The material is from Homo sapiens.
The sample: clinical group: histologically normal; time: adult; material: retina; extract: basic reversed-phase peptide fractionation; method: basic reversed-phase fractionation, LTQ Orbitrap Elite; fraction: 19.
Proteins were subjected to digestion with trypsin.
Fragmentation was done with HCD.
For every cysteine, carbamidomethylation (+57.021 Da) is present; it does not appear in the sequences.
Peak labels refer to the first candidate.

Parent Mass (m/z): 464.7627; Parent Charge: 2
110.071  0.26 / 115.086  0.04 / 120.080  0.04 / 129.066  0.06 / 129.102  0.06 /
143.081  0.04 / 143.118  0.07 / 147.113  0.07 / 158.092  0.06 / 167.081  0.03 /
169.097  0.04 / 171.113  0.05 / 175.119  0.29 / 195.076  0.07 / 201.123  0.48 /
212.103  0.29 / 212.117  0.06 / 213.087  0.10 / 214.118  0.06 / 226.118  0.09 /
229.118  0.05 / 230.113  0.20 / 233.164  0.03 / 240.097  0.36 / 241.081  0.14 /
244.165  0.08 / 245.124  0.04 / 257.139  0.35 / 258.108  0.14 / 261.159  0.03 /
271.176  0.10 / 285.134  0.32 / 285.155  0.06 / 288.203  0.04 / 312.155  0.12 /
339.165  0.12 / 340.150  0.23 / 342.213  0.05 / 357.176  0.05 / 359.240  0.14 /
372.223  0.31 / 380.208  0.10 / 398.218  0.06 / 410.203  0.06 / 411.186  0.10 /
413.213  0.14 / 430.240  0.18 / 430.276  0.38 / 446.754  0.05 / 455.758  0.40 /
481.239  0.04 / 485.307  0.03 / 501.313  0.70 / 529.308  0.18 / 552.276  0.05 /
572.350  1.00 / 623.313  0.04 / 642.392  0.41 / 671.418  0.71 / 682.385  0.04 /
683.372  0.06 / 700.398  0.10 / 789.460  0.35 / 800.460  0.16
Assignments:
  175.12 y1
  288.20 y2
  359.24 y3
  430.28 y4
  501.31 y5
  572.35 y6
  671.42 y7
  800.46 y8
  258.11 b2
  357.18 b3
  158.09 y1-NH3
  271.18 y2-NH3
  342.21 y3-NH3
  240.10 b2-H2O
  241.08 b2-NH3
  339.17 b3-H2O
  340.15 b3-NH3
  410.20 b4-H2O
  411.19 b4-NH3
  481.24 b5-H2O
  552.28 b6-H2O
  623.31 b7-H2O
  230.11 a2
  455.76 precursor-H2O(2+)
  115.09 internal-AA-CO
  143.08 internal-AA
  143.12 internal-VA-CO
  171.11 internal-VA
  201.12 internal-EV-CO
  214.12 internal-AAA
  229.12 internal-EV
  285.16 internal-AAAA
What it could be:
* QEVAAAALR 99%
Modified residues: none
Chemical formula: C39H69N13O13
Share of listed intensity explained: 61%
Backbone bonds with an ion: 8 of 8
Source protein: Sterile alpha motif domain-containing protein 11 (SAMD11, Q96NU1)
Taxon: Homo sapiens
Measured neutral mass: 927.511 Da
Order not fixed by the main ion series: none